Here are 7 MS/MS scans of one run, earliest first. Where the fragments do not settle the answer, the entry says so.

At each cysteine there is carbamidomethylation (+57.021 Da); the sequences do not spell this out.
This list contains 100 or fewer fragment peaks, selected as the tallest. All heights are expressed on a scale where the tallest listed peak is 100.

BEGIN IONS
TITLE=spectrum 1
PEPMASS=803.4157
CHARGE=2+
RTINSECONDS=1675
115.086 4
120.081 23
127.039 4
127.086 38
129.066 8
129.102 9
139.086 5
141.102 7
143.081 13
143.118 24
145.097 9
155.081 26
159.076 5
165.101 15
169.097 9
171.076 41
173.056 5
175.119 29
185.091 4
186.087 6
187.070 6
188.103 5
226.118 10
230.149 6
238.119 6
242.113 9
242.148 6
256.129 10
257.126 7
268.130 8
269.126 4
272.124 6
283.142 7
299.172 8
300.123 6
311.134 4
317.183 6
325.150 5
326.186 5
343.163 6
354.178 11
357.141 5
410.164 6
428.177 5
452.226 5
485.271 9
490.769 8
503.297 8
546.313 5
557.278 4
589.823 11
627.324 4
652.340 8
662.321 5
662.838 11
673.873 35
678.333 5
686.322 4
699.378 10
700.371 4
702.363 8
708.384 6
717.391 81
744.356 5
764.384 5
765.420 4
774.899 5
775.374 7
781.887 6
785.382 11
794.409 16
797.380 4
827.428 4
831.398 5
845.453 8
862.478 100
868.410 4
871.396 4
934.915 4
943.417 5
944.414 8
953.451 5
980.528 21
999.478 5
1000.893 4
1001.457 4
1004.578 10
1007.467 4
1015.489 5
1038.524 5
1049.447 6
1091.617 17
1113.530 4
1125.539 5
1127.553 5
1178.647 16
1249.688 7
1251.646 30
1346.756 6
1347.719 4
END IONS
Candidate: GDSPASSK[Methyl]PISINYR
Probability correct: 90%
Peak assignments: [(175.119, "y1"), (452.226, "y3"), (652.340, "y5"), (765.420, "y6"), (862.478, "y7"), (1004.578, "y8"), (1091.617, "y9"), (546.313, "y9++"), (1178.647, "y10"), (589.823, "y10++"), (1249.688, "y11"), (1346.756, "y12"), (673.873, "y12++"), (717.391, "y13++"), (774.899, "y14++"), (173.056, "b2"), (357.141, "b4"), (428.177, "b5"), (744.356, "b8"), (845.453, "y7-NH3"), (708.384, "y13-H2O++"), (410.164, "b5-H2O"), (794.409, "precursor-H2O++"), (141.102, "internal-PA-CO"), (159.076, "internal-AS"), (169.097, "internal-PA"), (185.091, "internal-SP"), (230.149, "internal-SK[Methyl]"), (238.119, "internal-SPA-H2O"), (256.129, "internal-SPA"), (299.172, "internal-SSK[Methyl]-H2O"), (317.183, "internal-SSK[Methyl]"), (343.163, "internal-SPAS"), (485.271, "internal-PASSK[Methyl]")]

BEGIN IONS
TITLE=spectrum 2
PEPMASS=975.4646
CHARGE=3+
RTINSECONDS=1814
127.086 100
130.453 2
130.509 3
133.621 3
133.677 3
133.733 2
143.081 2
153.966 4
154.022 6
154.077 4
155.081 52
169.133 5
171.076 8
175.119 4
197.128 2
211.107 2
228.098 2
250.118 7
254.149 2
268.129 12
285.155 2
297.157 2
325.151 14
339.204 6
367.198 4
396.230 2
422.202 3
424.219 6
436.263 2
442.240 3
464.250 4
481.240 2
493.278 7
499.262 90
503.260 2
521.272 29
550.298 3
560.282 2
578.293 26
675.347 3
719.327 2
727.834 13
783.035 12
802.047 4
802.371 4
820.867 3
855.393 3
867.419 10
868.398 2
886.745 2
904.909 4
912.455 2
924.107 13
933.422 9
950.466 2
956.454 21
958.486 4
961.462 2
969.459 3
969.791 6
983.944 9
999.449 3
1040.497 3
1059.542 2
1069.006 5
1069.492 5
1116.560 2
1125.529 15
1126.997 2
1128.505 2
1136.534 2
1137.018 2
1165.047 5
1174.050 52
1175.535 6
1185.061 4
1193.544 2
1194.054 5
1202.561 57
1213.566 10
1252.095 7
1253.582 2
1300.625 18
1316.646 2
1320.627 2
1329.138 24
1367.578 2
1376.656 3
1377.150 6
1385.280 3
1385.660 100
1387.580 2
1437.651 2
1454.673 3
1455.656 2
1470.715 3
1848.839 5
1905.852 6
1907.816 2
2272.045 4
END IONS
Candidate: GPP[Oxidation]GPVGPP[Oxidation]GLTGPAGEP[Oxidation]GREGSP[Oxidation]GADGPP[Oxidation]GR
Probability correct: 70%
Next best: another sequence or form, probability 30%
Peak assignments: [(175.119, "y1"), (442.240, "y4"), (499.262, "y5"), (855.393, "y9"), (999.449, "y11"), (1454.673, "y15"), (727.834, "y15++"), (820.867, "y17++"), (904.909, "y19++"), (933.422, "y20++"), (983.944, "y21++"), (1040.497, "y22++"), (1069.006, "y23++"), (1125.529, "y24++"), (1174.050, "y25++"), (1202.561, "y26++"), (1252.095, "y27++"), (1300.625, "y28++"), (1329.138, "y29++"), (1385.660, "y30++"), (924.107, "y30+++"), (956.454, "y31+++"), (155.081, "b2"), (268.129, "b3"), (325.151, "b4"), (422.202, "b5"), (521.272, "b6"), (578.293, "b7"), (675.347, "b8"), (1059.542, "b12"), (1116.560, "b13"), (1470.715, "b17"), (1213.566, "b27++"), (719.327, "y15-NH3++"), (1165.047, "y25-H2O++"), (1193.544, "y26-H2O++"), (1194.054, "y26-NH3++"), (1320.627, "y29-NH3++"), (1376.656, "y30-H2O++"), (1377.150, "y30-NH3++"), (250.118, "b3-H2O"), (503.260, "b6-H2O"), (560.282, "b7-H2O"), (127.086, "a2"), (297.157, "a4"), (493.278, "a6"), (550.298, "a7"), (969.459, "precursor-H2O+++"), (969.791, "precursor-NH3+++"), (143.081, "internal-P[Oxidation]G-CO"), (169.133, "internal-PV-CO"), (171.076, "internal-P[Oxidation]G"), (197.128, "internal-PV"), (211.107, "internal-PP[Oxidation]"), (254.149, "internal-GPV"), (367.198, "internal-P[Oxidation]GPV"), (424.219, "internal-P[Oxidation]GPVG"), (464.250, "internal-PP[Oxidation]GPV")]

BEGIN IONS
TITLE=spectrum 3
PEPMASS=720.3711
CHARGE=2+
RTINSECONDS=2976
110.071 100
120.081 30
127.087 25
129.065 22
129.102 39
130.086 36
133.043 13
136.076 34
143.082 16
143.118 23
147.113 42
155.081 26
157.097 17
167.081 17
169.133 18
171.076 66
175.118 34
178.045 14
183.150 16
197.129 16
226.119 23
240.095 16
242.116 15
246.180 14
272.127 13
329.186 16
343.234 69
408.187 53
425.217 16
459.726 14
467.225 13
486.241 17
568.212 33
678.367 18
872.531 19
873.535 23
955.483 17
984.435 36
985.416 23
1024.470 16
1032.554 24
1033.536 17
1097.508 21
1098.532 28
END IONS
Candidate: [Formyl]-EIHCPGYVLPVK
Probability correct: 80%
Next best: another sequence or form, probability 20%
Peak assignments: [(147.113, "y1"), (246.180, "y2"), (343.234, "y3"), (872.531, "y8"), (1032.554, "y9"), (408.187, "b3"), (568.212, "b4"), (984.435, "b8"), (1097.508, "b9"), (129.102, "y1-H2O"), (130.086, "y1-NH3"), (127.087, "internal-PG-CO"), (155.081, "internal-PG"), (169.133, "internal-PV-CO"), (197.129, "internal-PV"), (110.071, "immonium H"), (133.043, "immonium C(cam)"), (136.076, "immonium Y")]

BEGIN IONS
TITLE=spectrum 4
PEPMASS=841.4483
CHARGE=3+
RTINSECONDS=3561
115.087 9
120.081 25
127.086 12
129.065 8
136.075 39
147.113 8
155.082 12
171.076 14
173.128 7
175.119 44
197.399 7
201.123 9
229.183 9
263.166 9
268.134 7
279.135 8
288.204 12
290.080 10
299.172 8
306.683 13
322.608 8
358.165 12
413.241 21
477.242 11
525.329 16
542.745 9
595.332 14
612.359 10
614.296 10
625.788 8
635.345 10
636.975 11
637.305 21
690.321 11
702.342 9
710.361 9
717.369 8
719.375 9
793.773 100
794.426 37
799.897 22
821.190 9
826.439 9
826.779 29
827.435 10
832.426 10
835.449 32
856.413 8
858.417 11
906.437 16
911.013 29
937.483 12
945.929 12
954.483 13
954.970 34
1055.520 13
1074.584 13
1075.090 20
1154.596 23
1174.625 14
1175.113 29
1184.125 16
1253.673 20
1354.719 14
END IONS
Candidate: [Formyl]-DTLTSRPAQGVVTTLENVSPPRR
Probability correct: 25%
Next best: another sequence or form, probability 75%
Peak assignments: [(175.119, "y1"), (525.329, "y4"), (263.166, "y4++"), (612.359, "y5"), (306.683, "y5++"), (413.241, "y7++"), (635.345, "y11++"), (911.013, "y17++"), (358.165, "b3"), (702.342, "b6"), (1055.520, "b10"), (1154.596, "b11"), (1253.673, "b12"), (1354.719, "b13"), (1174.625, "b22++"), (595.332, "y5-NH3"), (937.483, "y8-NH3"), (1074.584, "y20-NH3++"), (719.375, "b14-H2O++"), (835.449, "precursor-H2O+++"), (1075.090, "y20-NH3++ isotope")]

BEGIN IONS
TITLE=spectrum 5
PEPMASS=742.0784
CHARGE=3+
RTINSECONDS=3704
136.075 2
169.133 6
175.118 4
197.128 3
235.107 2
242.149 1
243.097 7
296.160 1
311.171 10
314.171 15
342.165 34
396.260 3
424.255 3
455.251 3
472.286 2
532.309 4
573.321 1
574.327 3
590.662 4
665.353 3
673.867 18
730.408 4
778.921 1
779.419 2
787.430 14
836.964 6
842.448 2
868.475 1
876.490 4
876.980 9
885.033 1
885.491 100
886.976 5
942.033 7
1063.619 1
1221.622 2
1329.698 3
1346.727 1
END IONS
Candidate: [Formyl]-VDVIPVNLPGEHGQRLPISR
Probability correct: 85%
Next best: another sequence or form, probability 15%
Peak assignments: [(175.118, "y1"), (472.286, "y4"), (1063.619, "y9"), (532.309, "y9++"), (1346.727, "y12"), (673.867, "y12++"), (730.408, "y13++"), (787.430, "y14++"), (836.964, "y15++"), (885.491, "y16++"), (942.033, "y17++"), (243.097, "b2"), (342.165, "b3"), (455.251, "b4"), (876.980, "b16++"), (1329.698, "y12-NH3"), (665.353, "y12-NH3++"), (778.921, "y14-NH3++"), (876.490, "y16-H2O++"), (314.171, "a3"), (169.133, "internal-PV-CO"), (197.128, "internal-PV"), (311.171, "internal-PVN"), (424.255, "internal-IPVN"), (779.419, "y14-NH3++ isotope")]

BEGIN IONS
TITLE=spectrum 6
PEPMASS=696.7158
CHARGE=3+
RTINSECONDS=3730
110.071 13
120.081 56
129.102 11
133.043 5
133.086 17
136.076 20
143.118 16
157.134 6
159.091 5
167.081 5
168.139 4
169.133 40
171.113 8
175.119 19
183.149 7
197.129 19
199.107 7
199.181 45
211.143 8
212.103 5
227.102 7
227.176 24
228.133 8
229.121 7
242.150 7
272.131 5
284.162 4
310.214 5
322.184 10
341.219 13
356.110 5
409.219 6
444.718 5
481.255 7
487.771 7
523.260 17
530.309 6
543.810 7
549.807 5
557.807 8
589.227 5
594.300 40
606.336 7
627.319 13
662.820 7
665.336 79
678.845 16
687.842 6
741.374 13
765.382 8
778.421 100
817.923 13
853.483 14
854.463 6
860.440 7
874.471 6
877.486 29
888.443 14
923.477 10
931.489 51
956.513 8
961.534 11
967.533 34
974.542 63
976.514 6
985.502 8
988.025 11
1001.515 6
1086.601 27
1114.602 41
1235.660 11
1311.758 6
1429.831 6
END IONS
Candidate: LLNLQRN[Deamidated]NFPVLAANSFR
Probability correct: 80%
Next best: LLNLQ[Deamidated]RNNFPVLAANSFR, probability 15%
The doubt is over which residue is modified.
Peak assignments (top candidate): [(175.119, "y1"), (322.184, "y2"), (409.219, "y3"), (523.260, "y4"), (594.300, "y5"), (665.336, "y6"), (778.421, "y7"), (877.486, "y8"), (974.542, "y9"), (487.771, "y9++"), (1235.660, "y11"), (817.923, "y14++"), (874.471, "y15++"), (931.489, "y16++"), (988.025, "y17++"), (227.176, "b2"), (341.219, "b3"), (853.483, "b7"), (967.533, "b8"), (1114.602, "b9"), (557.807, "b9++"), (606.336, "b10++"), (199.181, "a2"), (1086.601, "a9"), (169.133, "internal-PV-CO"), (197.129, "internal-PV"), (228.133, "internal-LN"), (242.150, "internal-LQ"), (310.214, "internal-PVL"), (120.081, "immonium F")]

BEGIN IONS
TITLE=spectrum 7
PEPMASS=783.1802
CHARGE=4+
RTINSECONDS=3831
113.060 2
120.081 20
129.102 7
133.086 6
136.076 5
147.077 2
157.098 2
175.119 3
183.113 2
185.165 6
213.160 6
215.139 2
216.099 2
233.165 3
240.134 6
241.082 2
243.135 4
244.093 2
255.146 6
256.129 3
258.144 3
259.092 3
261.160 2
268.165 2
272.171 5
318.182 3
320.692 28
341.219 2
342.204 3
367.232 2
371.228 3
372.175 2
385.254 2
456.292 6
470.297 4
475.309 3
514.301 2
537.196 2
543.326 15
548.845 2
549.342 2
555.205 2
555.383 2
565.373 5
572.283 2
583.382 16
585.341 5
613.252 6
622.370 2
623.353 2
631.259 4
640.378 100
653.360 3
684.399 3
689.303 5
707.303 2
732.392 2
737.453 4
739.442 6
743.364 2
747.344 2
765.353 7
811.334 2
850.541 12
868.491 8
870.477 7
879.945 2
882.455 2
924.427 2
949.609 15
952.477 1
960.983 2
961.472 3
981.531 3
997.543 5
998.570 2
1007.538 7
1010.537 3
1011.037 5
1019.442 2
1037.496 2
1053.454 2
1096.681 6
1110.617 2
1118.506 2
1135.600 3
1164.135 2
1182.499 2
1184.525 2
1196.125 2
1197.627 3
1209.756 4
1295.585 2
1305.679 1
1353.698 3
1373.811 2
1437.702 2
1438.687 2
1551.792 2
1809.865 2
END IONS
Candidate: VLEKLPGLVFLYM[Oxidation]EKN[Deamidated]QLEEVPSALPR
Probability correct: 70%
Next best: VLEKLPGLVFLYM[Oxidation]EKNQ[Deamidated]LEEVPSALPR, probability 25%
The doubt is over which residue is modified.
Peak assignments (top candidate): [(175.119, "y1"), (272.171, "y2"), (385.254, "y3"), (456.292, "y4"), (543.326, "y5"), (640.378, "y6"), (320.692, "y6++"), (739.442, "y7"), (868.491, "y8"), (997.543, "y9"), (1110.617, "y10"), (1353.698, "y12"), (960.983, "y16++"), (213.160, "b2"), (342.204, "b3"), (470.297, "b4"), (583.382, "b5"), (737.453, "b7"), (850.541, "b8"), (949.609, "b9"), (475.309, "b9++"), (1096.681, "b10"), (548.845, "b10++"), (1209.756, "b11"), (1010.537, "b17++"), (1196.125, "b20++"), (255.146, "y2-NH3"), (622.370, "y6-H2O"), (623.353, "y6-NH3"), (732.392, "y13-H2O++"), (565.373, "b5-H2O"), (185.165, "a2"), (555.383, "a5"), (215.139, "internal-LE-CO"), (216.099, "internal-N[Deamidated]Q-CO"), (233.165, "internal-FL-CO"), (240.134, "internal-EK-H2O"), (241.082, "internal-EE-H2O"), (243.135, "internal-LE"), (244.093, "internal-N[Deamidated]Q"), (256.129, "internal-PSA"), (258.144, "internal-EK"), (259.092, "internal-EE"), (261.160, "internal-FL"), (268.165, "internal-LPG"), (367.232, "internal-PGLV"), (371.228, "internal-LEK"), (372.175, "internal-LEE"), (514.301, "internal-PGLVF"), (120.081, "immonium F"), (136.076, "immonium Y"), (549.342, "b10++ isotope"), (1011.037, "b17++ isotope")]

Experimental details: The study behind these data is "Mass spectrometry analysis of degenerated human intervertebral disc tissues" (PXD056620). This sample is of Homo sapiens origin. FFPE sections lysed in SDS/TEAB, sonicated, S-Trap trypsin digestion, R3 desalting; nanoLC (UltiMate 3000) on Q Exactive HF Orbitrap, DDA, label-free. Conditions of this sample: material: intervertebral disc; clinical group: degenerative disc disease. The proteins had been digested by trypsin. Fragmentation was carried out by HCD, with Q Exactive HF as the instrument.